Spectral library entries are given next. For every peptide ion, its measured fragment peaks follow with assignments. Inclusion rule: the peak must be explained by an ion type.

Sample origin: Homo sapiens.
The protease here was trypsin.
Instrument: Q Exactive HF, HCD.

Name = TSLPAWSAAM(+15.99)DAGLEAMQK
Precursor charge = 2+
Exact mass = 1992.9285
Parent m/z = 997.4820
 ProductMz         RA        Ion
================================
   147.114         55         y1
   159.092         51     imm. W
   258.148         31     y2-NH3
   355.176         55 internal-PAW
   477.249         47         y4
   606.299         32         y5
   776.402         59         y7
   846.898         58      y16++
   962.450         49         y9
   988.480         72 parent-H2O++
  1045.507         27  y10-CH4SO
  1109.505         49        y10
  1180.563         58        y11
  1251.577         66        y12
  1274.618         51  y13-CH4SO
  1338.628        100        y13
  1524.676         36        y14
  1525.682         41    y14 M+1
$$$$
Assignment confidence: very strong

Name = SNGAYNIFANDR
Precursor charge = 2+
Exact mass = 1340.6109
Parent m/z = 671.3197
 ProductMz         RA        Ion
================================
   120.082        100     imm. F
   136.076         67     imm. Y
   175.120         49         y1
   185.058          9     b2-NH3
   200.141         23 internal-NI-CO
   202.084         26         b2
   219.114         11 internal-FA
   228.135         13 internal-NI
   241.091          9     b3-H2O
   259.104         44         b3
   278.112          9 internal-YN
   312.127          9     b4-H2O
   313.112         13     b4-NH3
   330.138         12         b4
   404.188          9         y3
   475.227         31         y4
   622.297         79         y5
   735.388         30         y6
   849.427         47         y7
  1012.489         44         y8
  1083.525          9         y9
  1140.546         17        y10
$$$$
Assignment confidence: very strong